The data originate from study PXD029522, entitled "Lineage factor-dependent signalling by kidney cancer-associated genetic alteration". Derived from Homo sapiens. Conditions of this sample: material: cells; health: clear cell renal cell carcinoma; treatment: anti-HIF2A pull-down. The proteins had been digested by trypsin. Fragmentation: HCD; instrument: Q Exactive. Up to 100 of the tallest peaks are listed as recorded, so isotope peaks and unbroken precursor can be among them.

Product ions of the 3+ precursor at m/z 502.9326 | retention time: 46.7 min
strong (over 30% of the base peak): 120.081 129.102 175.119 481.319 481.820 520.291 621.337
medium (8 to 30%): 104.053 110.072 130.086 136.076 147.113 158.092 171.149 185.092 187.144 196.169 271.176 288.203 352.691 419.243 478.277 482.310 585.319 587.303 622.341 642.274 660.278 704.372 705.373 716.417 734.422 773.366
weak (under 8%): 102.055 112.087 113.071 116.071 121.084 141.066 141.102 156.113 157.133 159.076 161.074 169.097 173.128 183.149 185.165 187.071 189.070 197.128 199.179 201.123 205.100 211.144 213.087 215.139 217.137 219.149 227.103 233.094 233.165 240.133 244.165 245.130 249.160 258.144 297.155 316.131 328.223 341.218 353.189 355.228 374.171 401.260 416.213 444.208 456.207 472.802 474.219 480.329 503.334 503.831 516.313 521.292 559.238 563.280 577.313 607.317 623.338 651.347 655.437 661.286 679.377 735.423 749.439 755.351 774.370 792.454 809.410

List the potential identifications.
GEKEDTLLTTMLR, probability 99%

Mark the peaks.
mz,ion
621.337,y5
175.119,y1
520.291,y4
734.422,y6
419.243,y3
622.341,y5 M+1
104.053,imm. M
660.278,b6
773.366,b7
271.176,y2-17
288.203,y2
158.092,y1-17
642.274,b6-18
716.417,y6-18
159.076,a2
521.292,y4 M+1
102.055,imm. E
559.238,b5
735.423,y6 M+1
623.338,y5 M+2
187.071,b2
774.370,b7 M+1
444.208,b4
297.155,b3-18
416.213,a4
328.223,internal TLL
474.219,internal KEDT
112.087,imm. R-17
661.286,b6 M+1
755.351,b7-18

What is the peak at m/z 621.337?
mz=621.337; ion=y5; description=the last 5 residues (TTMLR), charge 1+

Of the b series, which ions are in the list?
b2, b4, b5, b6 and b7.

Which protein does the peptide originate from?
Ankyrin repeat and SAM domain-containing protein 6 (ANKS6, Q68DC2), residues 529 to 541.